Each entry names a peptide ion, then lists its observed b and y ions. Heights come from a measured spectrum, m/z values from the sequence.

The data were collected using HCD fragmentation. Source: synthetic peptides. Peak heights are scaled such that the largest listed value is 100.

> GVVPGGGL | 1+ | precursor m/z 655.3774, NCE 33
x:157.097 intensity:2 annotation:b2
x:189.123 intensity:2 annotation:y2
x:246.145 intensity:3 annotation:y3
x:256.166 intensity:2 annotation:b3
x:303.166 intensity:5 annotation:y4
x:400.219 intensity:100 annotation:y5
x:499.287 intensity:6 annotation:y6

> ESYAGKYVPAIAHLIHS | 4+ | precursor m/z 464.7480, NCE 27
x:106.050 intensity:1 annotation:y1
x:235.142 intensity:3 annotation:y4(2+)
x:243.109 intensity:7 annotation:y2
x:303.672 intensity:2 annotation:y5(2+)
x:320.187 intensity:30 annotation:y9(3+)
x:339.190 intensity:2 annotation:y6(2+)
x:356.193 intensity:2 annotation:y3
x:395.732 intensity:5 annotation:y7(2+)
x:431.251 intensity:8 annotation:y8(2+)
x:469.277 intensity:12 annotation:y4
x:479.777 intensity:100 annotation:y9(2+)
x:492.949 intensity:11 annotation:y14(3+)
x:529.311 intensity:2 annotation:y10(2+)
x:547.303 intensity:7 annotation:y15(3+)
x:576.314 intensity:5 annotation:y16(3+)
x:606.336 intensity:6 annotation:y5
x:610.843 intensity:2 annotation:y11(2+)
x:677.373 intensity:7 annotation:y6
x:790.457 intensity:4 annotation:y7
x:799.362 intensity:2 annotation:b7
x:861.494 intensity:3 annotation:y8
x:958.547 intensity:1 annotation:y9

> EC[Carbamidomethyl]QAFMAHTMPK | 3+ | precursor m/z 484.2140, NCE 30
x:147.113 intensity:24 annotation:y1
x:244.166 intensity:100 annotation:y2
x:290.081 intensity:15 annotation:b2
x:307.160 intensity:24 annotation:y5(2+)
x:342.679 intensity:24 annotation:y6(2+)
x:375.206 intensity:21 annotation:y3
x:408.199 intensity:78 annotation:y7(2+)
x:476.254 intensity:35 annotation:y4
x:481.733 intensity:68 annotation:y8(2+)
x:517.252 intensity:62 annotation:y9(2+)
x:581.281 intensity:12 annotation:y10(2+)
x:613.313 intensity:44 annotation:y5
x:636.245 intensity:3 annotation:b5
x:661.296 intensity:3 annotation:y11(2+)
x:684.350 intensity:76 annotation:y6
x:815.390 intensity:50 annotation:y7
x:962.459 intensity:25 annotation:y8
x:1033.496 intensity:7 annotation:y9

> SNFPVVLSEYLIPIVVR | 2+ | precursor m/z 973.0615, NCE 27
x:175.119 intensity:7 annotation:y1
x:202.082 intensity:25 annotation:b2
x:274.187 intensity:4 annotation:y2
x:349.151 intensity:17 annotation:b3
x:373.256 intensity:9 annotation:y3
x:545.272 intensity:17 annotation:b5
x:583.393 intensity:100 annotation:y5
x:644.340 intensity:30 annotation:b6
x:696.477 intensity:37 annotation:y6
x:757.424 intensity:28 annotation:b7
x:798.990 intensity:54 annotation:y14(2+)
x:809.561 intensity:27 annotation:y7
x:872.524 intensity:21 annotation:y15(2+)
x:1101.667 intensity:17 annotation:y9
x:1188.699 intensity:71 annotation:y10
x:1249.646 intensity:16 annotation:b11
x:1301.783 intensity:53 annotation:y11
x:1400.851 intensity:27 annotation:y12
x:1596.972 intensity:7 annotation:y14

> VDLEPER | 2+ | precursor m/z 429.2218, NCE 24
x:175.119 intensity:6 annotation:y1
x:215.103 intensity:46 annotation:b2
x:322.174 intensity:7 annotation:y5(2+)
x:328.187 intensity:14 annotation:b3
x:401.214 intensity:100 annotation:y3
x:457.229 intensity:6 annotation:b4
x:530.257 intensity:40 annotation:y4
x:643.341 intensity:92 annotation:y5
x:758.368 intensity:66 annotation:y6

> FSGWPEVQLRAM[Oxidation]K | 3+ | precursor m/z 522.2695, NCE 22
x:235.108 intensity:17 annotation:b2
x:292.129 intensity:2 annotation:b3
x:431.252 intensity:1 annotation:y7(2+)
x:478.208 intensity:10 annotation:b4
x:544.300 intensity:100 annotation:y9(2+)
x:637.340 intensity:7 annotation:y10(2+)
x:665.850 intensity:63 annotation:y11(2+)
x:709.366 intensity:30 annotation:y12(2+)

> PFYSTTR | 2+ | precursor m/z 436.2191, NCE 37
x:175.119 intensity:34 annotation:y1
x:245.128 intensity:20 annotation:b2
x:276.167 intensity:8 annotation:y2
x:377.214 intensity:7 annotation:y3
x:464.246 intensity:38 annotation:y4
x:627.310 intensity:100 annotation:y5
x:774.378 intensity:83 annotation:y6